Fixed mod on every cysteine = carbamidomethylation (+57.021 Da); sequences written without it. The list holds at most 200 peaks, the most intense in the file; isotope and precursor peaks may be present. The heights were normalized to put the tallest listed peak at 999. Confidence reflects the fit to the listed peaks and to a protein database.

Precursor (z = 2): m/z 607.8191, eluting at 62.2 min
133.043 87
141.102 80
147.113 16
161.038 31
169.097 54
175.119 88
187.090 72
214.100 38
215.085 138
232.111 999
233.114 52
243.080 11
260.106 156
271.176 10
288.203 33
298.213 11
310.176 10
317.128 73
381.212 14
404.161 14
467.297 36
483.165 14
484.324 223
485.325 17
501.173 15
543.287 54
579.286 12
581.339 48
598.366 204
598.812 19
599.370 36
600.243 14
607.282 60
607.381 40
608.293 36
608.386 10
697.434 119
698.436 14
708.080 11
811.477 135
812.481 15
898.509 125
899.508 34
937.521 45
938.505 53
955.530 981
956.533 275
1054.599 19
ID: CVGSNVNPVLR, 0.99
Error: -0.1 ppm; Intensity explained: 85%; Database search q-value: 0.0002; Residues whose order the peaks leave open: P8-V9
Peak assignments: a1 133.043 | y1 175.119 | a2 232.111 | a2 isotope 233.114 | b2 260.106 | y2-NH3 271.176 | y2 288.203 | b3 317.128 | b4 404.161 | y4-NH3 467.297 | y4 484.324 | y4 isotope 485.325 | b5-NH3 501.173 | y5-NH3 581.339 | y5 598.366 | parent-H2O++ 598.812 | y5 isotope 599.370 | b6-NH3 600.243 | y6 697.434 | y6 isotope 698.436 | y7 811.477 | y7 isotope 812.481 | y8 898.509 | y8 isotope 899.508 | y9-H2O 937.521 | y9-NH3 938.505 | y9 955.530 | y9 isotope 956.533 | y10 1054.599

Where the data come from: The sample analysed here came from Nautilia sp. PV-1. The sample: strain: PV-1; material: cells; genome: NZ_CP026530. Peptides were produced with trypsin as the protease. For these measurements the instrument was Q Exactive HF.